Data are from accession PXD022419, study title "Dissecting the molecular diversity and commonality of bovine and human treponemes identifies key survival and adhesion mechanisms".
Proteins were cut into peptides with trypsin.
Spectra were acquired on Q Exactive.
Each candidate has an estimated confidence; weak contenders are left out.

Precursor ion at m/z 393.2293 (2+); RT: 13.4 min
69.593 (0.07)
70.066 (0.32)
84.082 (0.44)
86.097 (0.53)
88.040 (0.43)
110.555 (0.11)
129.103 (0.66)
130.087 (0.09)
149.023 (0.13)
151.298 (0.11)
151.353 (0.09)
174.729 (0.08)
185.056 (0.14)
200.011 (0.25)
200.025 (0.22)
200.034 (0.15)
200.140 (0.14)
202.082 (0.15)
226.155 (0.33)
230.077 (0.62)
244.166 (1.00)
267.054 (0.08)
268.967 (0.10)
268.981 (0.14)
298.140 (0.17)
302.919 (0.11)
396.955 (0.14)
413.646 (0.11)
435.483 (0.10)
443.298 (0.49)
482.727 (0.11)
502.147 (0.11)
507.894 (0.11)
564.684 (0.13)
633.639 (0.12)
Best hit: DNLAKPK (0.90)
Elemental formula: C34H60N10O11; Precursor error: -0.3 ppm; Backbone bonds with an ion: 3 of 6; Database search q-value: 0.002; Protein: Cytoplasmic filament protein A (cfpA, Q9RR47); Residues: 195-201; Order not shown by the fragments: D1-N2, A4-K5, P6-K7
Annotated peaks: 244.166 y2 +PK; 443.298 y4 +AK; 230.077 b2 +DN; 129.103 y1-H2O; 130.087 y1-NH3; 226.155 y2-H2O; 88.040 a1; 202.082 a2; 200.140 int(AK); 70.066 immonium P; 84.082 immonium K-NH3; 86.097 immonium L/I